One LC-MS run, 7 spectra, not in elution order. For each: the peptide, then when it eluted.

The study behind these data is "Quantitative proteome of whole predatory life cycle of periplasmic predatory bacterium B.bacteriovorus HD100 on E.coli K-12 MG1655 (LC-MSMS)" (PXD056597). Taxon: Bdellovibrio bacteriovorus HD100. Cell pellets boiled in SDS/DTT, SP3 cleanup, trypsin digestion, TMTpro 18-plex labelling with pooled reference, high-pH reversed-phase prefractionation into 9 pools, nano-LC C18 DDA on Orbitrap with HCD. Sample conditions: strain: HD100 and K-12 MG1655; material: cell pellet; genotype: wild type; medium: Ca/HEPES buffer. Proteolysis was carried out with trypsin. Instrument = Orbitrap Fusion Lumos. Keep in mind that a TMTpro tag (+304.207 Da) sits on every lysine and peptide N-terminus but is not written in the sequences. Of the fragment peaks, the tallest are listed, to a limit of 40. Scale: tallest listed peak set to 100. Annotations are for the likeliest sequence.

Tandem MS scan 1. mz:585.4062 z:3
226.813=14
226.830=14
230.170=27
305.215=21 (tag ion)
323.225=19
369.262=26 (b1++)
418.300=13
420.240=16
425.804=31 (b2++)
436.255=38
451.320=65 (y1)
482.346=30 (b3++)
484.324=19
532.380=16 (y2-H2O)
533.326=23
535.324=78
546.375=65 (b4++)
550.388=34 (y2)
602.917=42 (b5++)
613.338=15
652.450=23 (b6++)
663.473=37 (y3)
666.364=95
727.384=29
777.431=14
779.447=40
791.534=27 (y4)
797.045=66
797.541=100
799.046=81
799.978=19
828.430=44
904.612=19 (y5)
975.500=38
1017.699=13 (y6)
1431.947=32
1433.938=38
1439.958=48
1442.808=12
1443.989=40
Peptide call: KLLQLVK, probability 99%
Further peaks fit a co-eluting peptide: MVMLFTNSHTIR, 3+, precursor 585.32. Ions: 535.324 b2, 613.338 y5, 666.364 b3, 727.384 y6, 779.447 b4, 828.430 y7, 975.500 y8
Elution time: 75.0 minutes

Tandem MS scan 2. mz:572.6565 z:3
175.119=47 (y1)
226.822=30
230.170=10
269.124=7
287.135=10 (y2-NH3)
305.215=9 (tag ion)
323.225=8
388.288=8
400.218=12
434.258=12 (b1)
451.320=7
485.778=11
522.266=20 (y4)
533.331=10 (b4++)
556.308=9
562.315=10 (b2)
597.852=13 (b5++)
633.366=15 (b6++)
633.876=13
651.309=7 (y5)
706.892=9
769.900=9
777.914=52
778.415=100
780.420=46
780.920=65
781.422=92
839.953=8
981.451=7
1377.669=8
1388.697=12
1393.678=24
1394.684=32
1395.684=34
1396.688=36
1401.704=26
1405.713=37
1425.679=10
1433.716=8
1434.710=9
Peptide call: EQAKEAFER, probability 99%
Elution time: 45.2 minutes

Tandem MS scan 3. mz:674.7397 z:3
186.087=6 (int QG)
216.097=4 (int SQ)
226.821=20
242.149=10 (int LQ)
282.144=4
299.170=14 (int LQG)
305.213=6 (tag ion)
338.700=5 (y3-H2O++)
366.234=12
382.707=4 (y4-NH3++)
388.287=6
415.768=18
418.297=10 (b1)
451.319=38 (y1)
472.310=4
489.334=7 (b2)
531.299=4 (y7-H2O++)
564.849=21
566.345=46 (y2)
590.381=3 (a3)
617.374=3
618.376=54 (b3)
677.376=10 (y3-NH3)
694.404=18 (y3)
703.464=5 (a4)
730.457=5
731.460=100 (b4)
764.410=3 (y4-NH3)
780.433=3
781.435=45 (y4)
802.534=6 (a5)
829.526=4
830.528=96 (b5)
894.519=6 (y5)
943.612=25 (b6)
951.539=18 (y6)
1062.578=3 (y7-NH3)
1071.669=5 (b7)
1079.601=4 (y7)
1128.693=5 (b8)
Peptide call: LAELVLQGLSQDK, probability 99%
Elution time: 92.0 minutes

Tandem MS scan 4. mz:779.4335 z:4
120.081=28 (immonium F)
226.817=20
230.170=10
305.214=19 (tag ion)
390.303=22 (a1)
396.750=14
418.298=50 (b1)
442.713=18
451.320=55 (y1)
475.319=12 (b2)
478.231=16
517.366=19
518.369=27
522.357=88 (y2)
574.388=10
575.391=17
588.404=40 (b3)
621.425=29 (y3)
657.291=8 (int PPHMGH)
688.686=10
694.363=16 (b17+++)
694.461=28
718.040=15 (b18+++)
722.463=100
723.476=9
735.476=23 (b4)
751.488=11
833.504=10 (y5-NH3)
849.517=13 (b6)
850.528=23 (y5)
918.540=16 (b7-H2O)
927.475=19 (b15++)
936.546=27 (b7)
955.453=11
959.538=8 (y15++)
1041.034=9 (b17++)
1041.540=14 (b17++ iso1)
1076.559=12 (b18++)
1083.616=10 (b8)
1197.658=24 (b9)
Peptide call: IGIFGGSFNPPHMGHINAIQTVAK, probability 99%
Elution time: 82.1 minutes

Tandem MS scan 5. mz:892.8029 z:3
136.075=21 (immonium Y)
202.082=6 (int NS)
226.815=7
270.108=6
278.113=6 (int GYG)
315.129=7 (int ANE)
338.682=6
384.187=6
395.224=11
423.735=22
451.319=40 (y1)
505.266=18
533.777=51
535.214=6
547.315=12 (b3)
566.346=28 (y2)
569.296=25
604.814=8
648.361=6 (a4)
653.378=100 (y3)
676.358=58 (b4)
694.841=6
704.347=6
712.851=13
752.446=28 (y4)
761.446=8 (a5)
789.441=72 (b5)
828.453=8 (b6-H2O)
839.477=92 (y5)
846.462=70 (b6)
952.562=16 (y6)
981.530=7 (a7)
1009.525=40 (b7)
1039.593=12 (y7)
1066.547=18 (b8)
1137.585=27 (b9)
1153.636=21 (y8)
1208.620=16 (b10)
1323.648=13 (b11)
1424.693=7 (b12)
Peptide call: GANEIGYGAADTVNSISVSDK, probability 99%
Elution time: 67.3 minutes

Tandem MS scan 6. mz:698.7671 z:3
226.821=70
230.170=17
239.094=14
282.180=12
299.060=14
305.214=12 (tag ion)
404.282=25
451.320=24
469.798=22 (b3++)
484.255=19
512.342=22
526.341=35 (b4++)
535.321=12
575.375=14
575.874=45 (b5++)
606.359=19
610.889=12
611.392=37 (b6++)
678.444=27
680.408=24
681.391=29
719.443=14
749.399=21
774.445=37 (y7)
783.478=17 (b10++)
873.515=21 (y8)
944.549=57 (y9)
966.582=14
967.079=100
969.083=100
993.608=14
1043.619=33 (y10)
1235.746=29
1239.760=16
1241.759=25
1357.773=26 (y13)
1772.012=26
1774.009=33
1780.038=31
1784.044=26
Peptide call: KNSLVAVSTGLLQR, probability 99%
Further peaks fit a co-eluting peptide: VMAIGGLK, 2+, precursor 698.95. Ions: 451.320 y1, 535.321 b2, 606.359 b3, 678.444 y4, 719.443 b4, 993.608 y7
Elution time: 73.1 minutes

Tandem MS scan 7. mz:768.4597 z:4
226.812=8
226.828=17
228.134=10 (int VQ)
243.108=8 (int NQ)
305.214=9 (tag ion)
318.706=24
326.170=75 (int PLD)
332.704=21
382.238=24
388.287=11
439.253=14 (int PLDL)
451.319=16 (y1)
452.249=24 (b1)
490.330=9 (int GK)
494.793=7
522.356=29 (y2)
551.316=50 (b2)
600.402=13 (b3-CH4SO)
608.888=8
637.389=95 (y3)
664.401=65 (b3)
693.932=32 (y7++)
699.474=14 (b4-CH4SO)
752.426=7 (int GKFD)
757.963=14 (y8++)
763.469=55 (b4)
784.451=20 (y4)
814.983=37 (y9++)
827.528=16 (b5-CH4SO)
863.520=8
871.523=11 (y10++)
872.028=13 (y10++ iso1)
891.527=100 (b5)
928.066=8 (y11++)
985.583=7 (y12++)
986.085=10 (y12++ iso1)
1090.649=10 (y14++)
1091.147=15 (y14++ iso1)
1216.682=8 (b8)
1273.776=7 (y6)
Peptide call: M[Oxidation]VIVQPLDLLNQIGKFDAK, probability 99%
Elution time: 92.0 minutes